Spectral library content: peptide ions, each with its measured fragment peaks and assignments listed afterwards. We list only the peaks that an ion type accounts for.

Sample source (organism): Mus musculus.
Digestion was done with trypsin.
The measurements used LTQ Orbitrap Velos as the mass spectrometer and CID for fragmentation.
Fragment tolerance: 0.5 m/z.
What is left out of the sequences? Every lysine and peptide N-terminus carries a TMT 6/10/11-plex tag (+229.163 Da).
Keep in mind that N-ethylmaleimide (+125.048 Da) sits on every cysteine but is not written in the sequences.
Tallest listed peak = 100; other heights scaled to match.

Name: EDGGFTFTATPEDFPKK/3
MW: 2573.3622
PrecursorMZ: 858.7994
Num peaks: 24
474.25 10 b2+
489.50 100 y4++
533.93 11 b8-H2O++
547.00 10 y5++
659.83 23 y7++
710.89 8 y8++
735.34 8 b5+
830.62 20 y3+
831.63 7 y3+ iso1
836.41 13 b6+
837.29 9 b6+ iso1
977.63 8 y4+
978.54 5 y4+ iso1
983.46 13 b7+
1051.33 23 y15++
1084.43 6 b8+
1100.31 10 b16++
1109.05 7 y16++
1155.58 7 b9+
1256.52 12 b10+
1257.50 11 b10+ iso1
1318.71 18 y7+
1597.59 15 b13+
1598.69 16 b13+ iso1
Match probability: 99%

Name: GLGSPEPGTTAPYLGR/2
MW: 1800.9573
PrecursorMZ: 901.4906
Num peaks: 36
287.22 4 b1+
372.29 9 a2+
400.28 10 b2+
457.28 13 b3+
516.33 15 a4+
526.41 6 b4-H2O+
544.36 31 b4+
545.36 8 b4+ iso1
588.29 5 y5-NH3+
605.38 17 y5+
606.35 4 y5+ iso1
676.40 8 y6+
742.37 12 a6+
752.52 4 b6-H2O+
770.37 75 b6+
771.45 10 b6+ iso1
777.31 6 y7+
849.48 5 b7-H2O+
892.56 23 precursor-H2O++
924.54 4 b8+
1025.56 5 b9+
1032.50 100 y10+
1033.52 18 y10+ iso1
1108.55 5 b10-H2O+
1126.49 9 b10+
1161.56 5 y11+
1179.59 6 b11-H2O+
1197.56 27 b11+
1198.59 6 b11+ iso1
1258.55 65 y12+
1259.55 11 y12+ iso1
1345.65 11 y13+
1402.58 23 y14+
1515.63 5 y15+
1570.77 4 b14+
1627.68 5 b15+
Match probability: 99%